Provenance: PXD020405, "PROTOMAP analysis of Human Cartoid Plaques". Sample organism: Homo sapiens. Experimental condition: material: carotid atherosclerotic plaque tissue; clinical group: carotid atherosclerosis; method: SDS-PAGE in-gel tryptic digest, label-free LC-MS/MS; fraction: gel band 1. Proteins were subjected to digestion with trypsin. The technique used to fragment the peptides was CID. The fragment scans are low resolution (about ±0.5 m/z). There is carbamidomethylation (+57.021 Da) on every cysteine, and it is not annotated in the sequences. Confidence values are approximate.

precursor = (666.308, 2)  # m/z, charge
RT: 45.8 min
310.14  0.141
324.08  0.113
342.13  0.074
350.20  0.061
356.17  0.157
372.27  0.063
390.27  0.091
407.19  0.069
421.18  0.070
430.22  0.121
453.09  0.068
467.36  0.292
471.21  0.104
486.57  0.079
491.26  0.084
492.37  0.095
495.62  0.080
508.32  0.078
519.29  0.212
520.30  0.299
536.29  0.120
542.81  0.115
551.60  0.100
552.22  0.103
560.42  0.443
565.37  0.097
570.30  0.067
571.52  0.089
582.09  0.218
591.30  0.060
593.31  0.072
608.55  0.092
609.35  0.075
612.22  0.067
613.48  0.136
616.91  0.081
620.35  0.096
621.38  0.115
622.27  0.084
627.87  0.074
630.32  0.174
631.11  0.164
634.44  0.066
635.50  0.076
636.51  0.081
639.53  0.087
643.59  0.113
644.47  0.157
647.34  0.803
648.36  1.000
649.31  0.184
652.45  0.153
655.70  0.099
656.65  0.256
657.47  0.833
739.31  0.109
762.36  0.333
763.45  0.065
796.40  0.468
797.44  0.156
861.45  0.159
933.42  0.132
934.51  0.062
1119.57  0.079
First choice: [Formyl]-SPEEVDKESQR, likely; or S[Formyl]PEEVDKESQR, unlikely
Too few site-determining ions to place the modification firmly.
Protein match: Nestin (NES, P48681); Protein positions: 905-915; Organism: Homo sapiens; Measured neutral mass: 1330.601 Da
Explained peaks (top candidate):
- b3-H2O, 324.08
- b3, 342.13
- y3-H2O, 372.27
- y3, 390.27
- b7²⁺, 407.19
- b4-H2O, 453.09
- b4, 471.21
- y4, 519.29
- b5-H2O, 552.22
- y9²⁺, 560.42
- b5, 570.30
- y5-NH3, 630.32
- y5, 647.34
- p-H2O²⁺, 657.47
- y6, 762.36
- y6 isotope, 763.45
- b7-NH3, 796.40
- b7-NH3 isotope, 797.44
- y7, 861.45
- y9, 1119.57